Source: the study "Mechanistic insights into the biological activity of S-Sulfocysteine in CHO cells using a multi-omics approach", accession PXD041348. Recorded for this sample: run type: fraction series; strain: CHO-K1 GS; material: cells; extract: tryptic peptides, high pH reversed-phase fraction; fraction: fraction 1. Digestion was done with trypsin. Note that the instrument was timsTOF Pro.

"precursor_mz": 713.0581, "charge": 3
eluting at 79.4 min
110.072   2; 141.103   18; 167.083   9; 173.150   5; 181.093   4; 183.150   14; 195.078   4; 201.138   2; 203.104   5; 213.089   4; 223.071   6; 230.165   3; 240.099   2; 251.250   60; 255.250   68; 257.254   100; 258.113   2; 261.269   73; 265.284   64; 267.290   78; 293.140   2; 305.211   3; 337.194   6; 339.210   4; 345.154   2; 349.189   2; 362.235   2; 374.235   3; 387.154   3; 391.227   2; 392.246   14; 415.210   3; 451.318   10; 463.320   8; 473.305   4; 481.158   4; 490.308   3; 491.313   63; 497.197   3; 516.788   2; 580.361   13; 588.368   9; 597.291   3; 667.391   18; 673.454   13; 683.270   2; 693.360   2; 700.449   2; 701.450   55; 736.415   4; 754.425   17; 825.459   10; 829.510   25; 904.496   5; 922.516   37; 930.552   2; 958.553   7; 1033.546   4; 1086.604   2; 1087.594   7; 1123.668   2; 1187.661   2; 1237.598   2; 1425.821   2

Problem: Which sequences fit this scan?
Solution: (+304.21)-SVPIQEEQPASSEK(+304.21) (firm, 99%)

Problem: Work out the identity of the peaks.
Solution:
305.211 → tag ion
392.246 → b1
451.318 → y1
463.320 → a2
473.305 → b2-H2O
491.313 → b2
516.788 → y7-H2O++
580.361 → y2
588.368 → b3
597.291 → internal PIQEE
667.391 → y3
673.454 → a4
701.450 → b4
736.415 → y4-H2O
754.425 → y4
825.459 → y5
829.510 → b5
904.496 → y6-H2O
922.516 → y6
930.552 → a6
958.553 → b6
1033.546 → y7-NH3
1087.594 → b7

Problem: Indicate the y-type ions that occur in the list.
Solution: y1, y2, y3, y4, y5 and y6.

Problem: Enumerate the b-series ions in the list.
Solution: b1, b2, b3, b4, b5, b6 and b7.

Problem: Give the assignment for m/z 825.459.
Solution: That peak, m/z 825.459, is y5: the last 5 residues (ASSEK), charge 1+.